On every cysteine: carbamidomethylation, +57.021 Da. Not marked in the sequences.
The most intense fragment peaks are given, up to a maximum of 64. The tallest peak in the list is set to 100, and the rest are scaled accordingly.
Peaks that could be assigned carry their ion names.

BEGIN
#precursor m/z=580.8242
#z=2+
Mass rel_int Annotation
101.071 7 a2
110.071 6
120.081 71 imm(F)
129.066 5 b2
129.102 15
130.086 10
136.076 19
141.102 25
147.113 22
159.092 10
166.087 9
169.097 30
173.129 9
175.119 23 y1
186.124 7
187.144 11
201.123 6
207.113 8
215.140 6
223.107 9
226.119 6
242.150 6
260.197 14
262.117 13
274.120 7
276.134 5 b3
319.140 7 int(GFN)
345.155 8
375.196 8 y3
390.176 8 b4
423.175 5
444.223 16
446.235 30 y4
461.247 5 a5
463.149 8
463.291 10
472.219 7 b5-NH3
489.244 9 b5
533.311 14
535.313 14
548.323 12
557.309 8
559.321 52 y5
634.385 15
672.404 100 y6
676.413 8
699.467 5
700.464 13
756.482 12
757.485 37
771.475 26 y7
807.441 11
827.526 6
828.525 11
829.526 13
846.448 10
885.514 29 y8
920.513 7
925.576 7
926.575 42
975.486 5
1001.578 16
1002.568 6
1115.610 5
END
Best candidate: AGFNVLLAAER (prob. 0.99)
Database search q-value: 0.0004; Species: Mus musculus; Observed mass: 1159.634 Da

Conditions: Sample origin: Mus musculus. Conditions of this sample: material: testis; genotype: Dnali1 knockout; treatment: anti-DNALI1 immunoprecipitation; extract: anti-DNALI1 immunoprecipitate; method: Orbitrap Fusion HCD DDA. The proteins were cleaved with trypsin. Fragments with a clear isotope pattern were recalculated as singly charged ions.